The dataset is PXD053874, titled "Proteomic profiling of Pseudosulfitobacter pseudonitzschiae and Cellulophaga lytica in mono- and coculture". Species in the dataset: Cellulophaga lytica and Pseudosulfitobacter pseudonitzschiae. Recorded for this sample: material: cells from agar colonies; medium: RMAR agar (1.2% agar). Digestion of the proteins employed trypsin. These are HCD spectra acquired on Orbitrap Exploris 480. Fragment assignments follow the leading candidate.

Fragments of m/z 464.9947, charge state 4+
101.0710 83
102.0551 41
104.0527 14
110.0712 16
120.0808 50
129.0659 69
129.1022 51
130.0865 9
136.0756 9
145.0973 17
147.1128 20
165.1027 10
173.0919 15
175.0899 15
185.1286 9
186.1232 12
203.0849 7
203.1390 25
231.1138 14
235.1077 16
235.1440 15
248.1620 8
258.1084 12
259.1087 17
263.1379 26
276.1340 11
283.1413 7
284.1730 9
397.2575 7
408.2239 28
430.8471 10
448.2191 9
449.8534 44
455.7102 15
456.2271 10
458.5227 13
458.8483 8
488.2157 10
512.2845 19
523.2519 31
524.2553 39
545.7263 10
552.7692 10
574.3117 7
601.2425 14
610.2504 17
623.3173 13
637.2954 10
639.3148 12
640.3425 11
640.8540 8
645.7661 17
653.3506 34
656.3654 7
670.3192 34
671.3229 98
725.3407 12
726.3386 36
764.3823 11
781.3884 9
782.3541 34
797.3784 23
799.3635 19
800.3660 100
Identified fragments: 101.0710 -> imm. Q | 129.1022 -> y1-H2O | 120.0808 -> imm. F | 102.0551 -> imm. E | 147.1128 -> y1 | 512.2845 -> y4 | 110.0712 -> imm. H | 623.3173 -> y5-NH3 | 186.1232 -> b2 | 640.3425 -> y5 | 552.7692 -> b10^2+ | 130.0865 -> y1-NH3 | 448.2191 -> b4 | 284.1730 -> y2 | 640.8540 -> y11^2+ | 283.1413 -> b3-H2O | 397.2575 -> y3
Best candidate: GKDFEDGKLNLQDLHK (confidence 0.90)
Modifications: none; Elemental formula: C81H129N23O27; Monoisotopic mass: 1855.9428 Da; Mass error: +3.7 ppm; Share of listed intensity explained: 27%; Backbone bonds with an ion: 9 of 15; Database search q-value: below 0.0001; Protein's organism: Cellulophaga lytica; Neutral mass: 1855.950 Da; Order not fixed by the main ion series: G1-K2, D3-F4, D6-N10
Likely co-fragmented peptide: GAEFDGGFK [z=2] - 129.0659 -> b2 | 258.1084 -> b3 | 408.2239 -> y4 | 523.2519 -> y5 | 670.3192 -> y6 | 799.3635 -> y7